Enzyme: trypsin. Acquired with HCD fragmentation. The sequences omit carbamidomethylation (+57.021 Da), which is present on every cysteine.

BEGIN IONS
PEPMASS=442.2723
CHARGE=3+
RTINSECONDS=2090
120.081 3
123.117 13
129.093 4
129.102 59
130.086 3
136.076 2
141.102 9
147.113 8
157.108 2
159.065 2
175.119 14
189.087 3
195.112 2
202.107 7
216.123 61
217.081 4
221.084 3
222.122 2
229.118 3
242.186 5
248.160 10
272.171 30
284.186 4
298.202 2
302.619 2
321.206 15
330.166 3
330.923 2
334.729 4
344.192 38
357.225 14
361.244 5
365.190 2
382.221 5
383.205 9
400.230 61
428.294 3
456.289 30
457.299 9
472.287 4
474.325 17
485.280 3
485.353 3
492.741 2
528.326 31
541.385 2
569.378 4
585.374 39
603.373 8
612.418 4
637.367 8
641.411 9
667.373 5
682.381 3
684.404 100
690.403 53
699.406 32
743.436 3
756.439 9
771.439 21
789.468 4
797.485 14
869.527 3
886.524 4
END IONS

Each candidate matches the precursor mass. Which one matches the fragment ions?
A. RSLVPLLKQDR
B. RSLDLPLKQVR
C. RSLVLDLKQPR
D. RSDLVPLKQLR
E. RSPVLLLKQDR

Select C (RSLVLDLKQPR). Matches (b and y ions) = 4 for A, 3 for B, 13 for C, 1 for D and 1 for E.

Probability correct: 99%
Peak assignments: 684.404 [b6], 400.230 [y3], 528.326 [y4], 456.289 [b4], 272.171 [y2], 321.206 [y5²⁺], 797.485 [b7], 357.225 [b3], 175.119 [y1], 756.439 [y6], 383.205 [y3-NH3], 641.411 [y5], 382.221 [y3-H2O], 667.373 [b6-NH3], 242.186 [LK internal], 569.378 [b5], 428.294 [a4], 869.527 [y7], 229.118 [LD internal], 541.385 [a5], 157.108 [y1-H2O]